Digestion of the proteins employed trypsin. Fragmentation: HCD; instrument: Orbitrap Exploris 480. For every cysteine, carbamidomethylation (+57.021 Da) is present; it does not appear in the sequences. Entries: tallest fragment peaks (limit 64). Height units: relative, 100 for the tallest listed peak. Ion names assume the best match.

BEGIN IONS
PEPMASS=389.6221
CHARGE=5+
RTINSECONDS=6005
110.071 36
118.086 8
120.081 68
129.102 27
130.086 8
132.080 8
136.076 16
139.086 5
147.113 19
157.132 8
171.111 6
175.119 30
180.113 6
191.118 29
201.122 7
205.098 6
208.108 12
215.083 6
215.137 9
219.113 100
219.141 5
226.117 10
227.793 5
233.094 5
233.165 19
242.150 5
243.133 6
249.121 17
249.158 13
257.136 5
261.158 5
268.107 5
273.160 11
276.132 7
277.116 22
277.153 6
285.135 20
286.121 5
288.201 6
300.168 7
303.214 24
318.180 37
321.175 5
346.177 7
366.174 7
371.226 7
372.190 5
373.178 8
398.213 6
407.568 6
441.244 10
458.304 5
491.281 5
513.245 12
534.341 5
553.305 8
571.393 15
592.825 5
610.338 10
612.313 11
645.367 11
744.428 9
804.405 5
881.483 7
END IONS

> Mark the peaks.
  175.12 y1 +R
  303.21 y2 +K
  645.37 y5 +NLD
  744.43 y6 +V
  881.48 y7 +H
  441.24 y7++
  610.34 y10++ +PQI
  261.16 b2 +IF
  398.21 b3 +H
  553.31 y9-NH3++
  233.17 a2
  366.17 int HLD
  110.07 H immonium
  120.08 F immonium

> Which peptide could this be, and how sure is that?
IFHLDVPQIHVNLDKR (very high)

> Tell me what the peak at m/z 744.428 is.
The identity of the m/z 744.428 peak is y6: the last 6 residues (VNLDKR), charge 1+.